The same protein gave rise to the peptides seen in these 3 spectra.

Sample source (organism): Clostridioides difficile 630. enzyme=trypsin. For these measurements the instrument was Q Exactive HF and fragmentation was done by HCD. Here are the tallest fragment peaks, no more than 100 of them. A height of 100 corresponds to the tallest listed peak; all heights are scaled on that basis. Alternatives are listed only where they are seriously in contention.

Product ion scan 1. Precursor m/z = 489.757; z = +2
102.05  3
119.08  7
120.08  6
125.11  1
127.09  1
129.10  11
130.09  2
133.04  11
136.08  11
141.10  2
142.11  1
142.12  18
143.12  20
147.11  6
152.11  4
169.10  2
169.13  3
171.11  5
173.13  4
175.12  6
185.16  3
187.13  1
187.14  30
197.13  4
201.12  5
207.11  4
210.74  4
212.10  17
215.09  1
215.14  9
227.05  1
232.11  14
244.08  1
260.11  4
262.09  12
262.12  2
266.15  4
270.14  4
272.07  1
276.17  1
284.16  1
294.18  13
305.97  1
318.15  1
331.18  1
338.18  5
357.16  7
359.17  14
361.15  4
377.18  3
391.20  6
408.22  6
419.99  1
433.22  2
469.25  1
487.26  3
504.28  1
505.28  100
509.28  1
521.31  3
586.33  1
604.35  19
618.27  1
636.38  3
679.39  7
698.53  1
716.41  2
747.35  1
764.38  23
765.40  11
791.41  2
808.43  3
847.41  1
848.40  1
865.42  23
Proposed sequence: ITC(cam)VPNFK - 0.99
Peak identities: 147.11: y1; 294.18: y2; 408.22: y3; 505.28: y4; 604.35: y5; 764.38: y6; 865.42: y7; 433.22: y7 2+; 215.14: b2; 129.10: y1-H2O; 130.09: y1-NH3; 276.17: y2-H2O; 391.20: y3-NH3; 747.35: y6-NH3; 847.41: y7-H2O; 848.40: y7-NH3; 197.13: b2-H2O; 357.16: b3-H2O; 187.14: a2; 212.10: PN internal; 232.11: C(cam)V-CO internal; 244.08: TC(cam)-H2O internal; 260.11: C(cam)V internal; 262.09: TC(cam) internal; 359.17: PNF internal; 361.15: TC(cam)V internal; 120.08: immonium F; 133.04: immonium C(cam)

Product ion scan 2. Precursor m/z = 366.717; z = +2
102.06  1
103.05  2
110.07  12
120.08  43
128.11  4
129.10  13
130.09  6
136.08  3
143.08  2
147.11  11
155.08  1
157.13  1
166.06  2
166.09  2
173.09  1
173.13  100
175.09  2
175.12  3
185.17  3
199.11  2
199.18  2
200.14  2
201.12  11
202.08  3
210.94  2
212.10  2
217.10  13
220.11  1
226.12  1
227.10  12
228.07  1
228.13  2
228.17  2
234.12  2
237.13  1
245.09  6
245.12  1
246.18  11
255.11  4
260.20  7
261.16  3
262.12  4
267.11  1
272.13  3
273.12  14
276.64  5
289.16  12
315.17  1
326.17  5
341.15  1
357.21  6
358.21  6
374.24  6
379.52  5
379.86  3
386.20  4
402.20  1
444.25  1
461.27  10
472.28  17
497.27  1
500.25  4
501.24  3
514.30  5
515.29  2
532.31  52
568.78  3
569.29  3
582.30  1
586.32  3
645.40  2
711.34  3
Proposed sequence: SLASNLK - 0.99
Peak identities: 147.11: y1; 260.20: y2; 374.24: y3; 461.27: y4; 532.31: y5; 645.40: y6; 201.12: b2; 586.32: b6; 129.10: y1-H2O; 130.09: y1-NH3; 357.21: y3-NH3; 444.25: y4-NH3; 514.30: y5-H2O; 569.29: b6-NH3; 173.13: a2; 200.14: NL-CO internal; 202.08: SN internal; 228.13: NL internal; 255.11: ASN-H2O internal; 273.12: ASN internal; 315.17: SNL internal; 386.20: LASN internal

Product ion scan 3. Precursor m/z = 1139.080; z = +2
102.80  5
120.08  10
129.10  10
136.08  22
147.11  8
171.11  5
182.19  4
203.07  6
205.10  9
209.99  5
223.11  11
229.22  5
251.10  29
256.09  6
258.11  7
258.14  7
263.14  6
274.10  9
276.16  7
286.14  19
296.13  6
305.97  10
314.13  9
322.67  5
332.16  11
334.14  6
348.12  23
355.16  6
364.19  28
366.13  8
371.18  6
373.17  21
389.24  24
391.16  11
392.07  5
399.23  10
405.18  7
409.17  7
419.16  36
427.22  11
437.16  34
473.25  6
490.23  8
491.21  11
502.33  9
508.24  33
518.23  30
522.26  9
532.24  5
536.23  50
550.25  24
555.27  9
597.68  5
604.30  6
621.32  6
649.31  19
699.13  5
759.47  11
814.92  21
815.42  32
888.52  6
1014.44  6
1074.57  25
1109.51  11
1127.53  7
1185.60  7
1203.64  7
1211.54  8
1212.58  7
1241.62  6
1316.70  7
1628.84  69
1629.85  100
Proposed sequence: VADSYIPSEIQGEEGSIIIEK - 0.99
Peak identities: 147.11: y1; 276.16: y2; 389.24: y3; 502.33: y4; 759.47: y7; 888.52: y8; 1074.57: y10; 1628.84: y15; 814.92: y15 2+; 171.11: b2; 286.14: b3; 373.17: b4; 536.23: b5; 649.31: b6; 129.10: y1-H2O; 355.16: b4-H2O; 518.23: b5-H2O; 258.14: a3; 508.24: a5; 256.09: ADS-H2O internal; 274.10: ADS internal; 314.13: PSE internal; 348.12: DSY-H2O internal; 364.19: SYI internal; 366.13: DSY internal; 427.22: IPSE internal; 437.16: ADSY internal; 555.27: PSEIQ internal; 136.08: immonium Y; 815.42: y15 2+ M+1; 1629.85: y15 M+1

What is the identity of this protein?
NAD(P)-binding oxidoreductase (CD630_28550, Q183U0).

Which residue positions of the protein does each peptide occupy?
SLASNLK (98-104), ITCVPNFK (126-133), VADSYIPSEIQGEEGSIIIEK (234-254).

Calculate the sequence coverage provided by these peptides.
36 of 339 amino acid residues (11%).